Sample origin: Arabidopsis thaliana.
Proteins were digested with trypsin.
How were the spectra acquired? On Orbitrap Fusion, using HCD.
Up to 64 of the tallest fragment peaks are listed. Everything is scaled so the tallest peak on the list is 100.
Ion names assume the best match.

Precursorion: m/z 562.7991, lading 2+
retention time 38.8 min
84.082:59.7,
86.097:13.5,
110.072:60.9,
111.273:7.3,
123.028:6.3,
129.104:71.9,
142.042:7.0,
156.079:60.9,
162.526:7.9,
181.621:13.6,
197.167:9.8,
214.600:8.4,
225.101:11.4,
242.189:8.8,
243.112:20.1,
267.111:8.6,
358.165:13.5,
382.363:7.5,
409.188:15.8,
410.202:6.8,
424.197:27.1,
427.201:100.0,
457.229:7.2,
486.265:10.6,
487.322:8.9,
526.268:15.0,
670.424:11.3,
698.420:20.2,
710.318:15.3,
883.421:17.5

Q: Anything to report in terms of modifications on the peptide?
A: No, there is none to report.

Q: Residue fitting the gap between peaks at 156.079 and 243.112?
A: Taking the difference yields 87.033, in agreement with serine (S), residue mass 87.032.

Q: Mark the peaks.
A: 84.082 (K-17 immonium); 86.097 (L/I immonium); 110.072 (H immonium); 156.079 (y1); 225.101 (y2-18); 242.189 (b2); 243.112 (y2); 358.165 (internal LED); 409.188 (y4-18); 427.201 (y4); 486.265 (b4); 526.268 (y5); 670.424 (a6); 698.420 (b6); 883.421 (y8)

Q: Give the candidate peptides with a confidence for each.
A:
1. KLEDIVPSSH 99%